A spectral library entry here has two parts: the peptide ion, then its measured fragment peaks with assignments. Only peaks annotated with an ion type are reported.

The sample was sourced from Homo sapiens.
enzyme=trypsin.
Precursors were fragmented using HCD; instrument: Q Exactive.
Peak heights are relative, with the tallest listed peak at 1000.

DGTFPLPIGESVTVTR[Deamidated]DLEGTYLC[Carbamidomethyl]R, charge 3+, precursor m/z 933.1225
m/z 120.080: 298 imm F
m/z 136.074: 131 imm Y
m/z 175.118: 182 y1
m/z 201.121: 83 int(VT)
m/z 211.142: 84 int(PL)
m/z 256.090: 406 b3-H2O
m/z 259.138: 64 int(TR[Deamidated])
m/z 274.101: 353 b3
m/z 335.146: 207 y2
m/z 393.172: 58 a4
m/z 397.205: 80 int(PIGE)
m/z 403.157: 276 b4-H2O
m/z 421.166: 60 b4
m/z 448.229: 222 y3
m/z 611.290: 321 y4
m/z 613.292: 161 b6-H2O
m/z 631.299: 211 b6
m/z 712.333: 157 y5
m/z 751.348: 62 y6-H2O
m/z 769.357: 1000 y6
m/z 841.432: 191 b8
m/z 898.403: 602 y7
m/z 970.460: 61 y17-NH3++
m/z 1011.476: 226 y8
m/z 1075.515: 78 y19-NH3++
m/z 1084.032: 146 y19++
m/z 1108.506: 66 y9-H2O
m/z 1126.504: 510 y9
m/z 1189.080: 82 y21++
m/z 1283.586: 59 y10
m/z 1367.633: 61 y11-NH3
m/z 1384.632: 79 y11
m/z 1395.696: 63 b14-H2O
m/z 1396.708: 83 b14-H2O M+1
Confidence in the match: probable, 90%

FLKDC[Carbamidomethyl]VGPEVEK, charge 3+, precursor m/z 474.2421
m/z 102.056: 69 imm E
m/z 120.082: 1000 imm F
m/z 129.103: 500 y1-H2O
m/z 147.113: 188 y1
m/z 233.166: 417 a2
m/z 258.146: 55 y2-H2O
m/z 261.161: 96 b2
m/z 276.156: 67 y2
m/z 301.164: 156 y5++
m/z 329.675: 565 y6++
m/z 455.213: 64 int(PEVE)
m/z 504.271: 82 y4
m/z 580.786: 54 y10++
m/z 601.318: 205 y5
m/z 637.333: 68 y11++
m/z 658.342: 843 y6
m/z 664.309: 62 b5
m/z 757.414: 53 y7
Confidence in the match: confident, 99%

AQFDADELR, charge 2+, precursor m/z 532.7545
m/z 102.055: 21 imm E
m/z 120.081: 57 imm F
m/z 172.108: 32 a2
m/z 175.118: 64 y1
m/z 183.076: 285 b2-NH3
m/z 200.103: 470 b2
m/z 215.138: 247 int(EL-CO)
m/z 243.134: 199 int(EL)
m/z 288.202: 81 y2
m/z 347.171: 31 b3
m/z 417.243: 70 y3
m/z 488.231: 35 y8-H2O++
m/z 603.308: 257 y5
m/z 718.334: 301 y6
m/z 865.403: 1000 y7
m/z 976.434: 119 y8-NH3
Confidence in the match: confident, 99%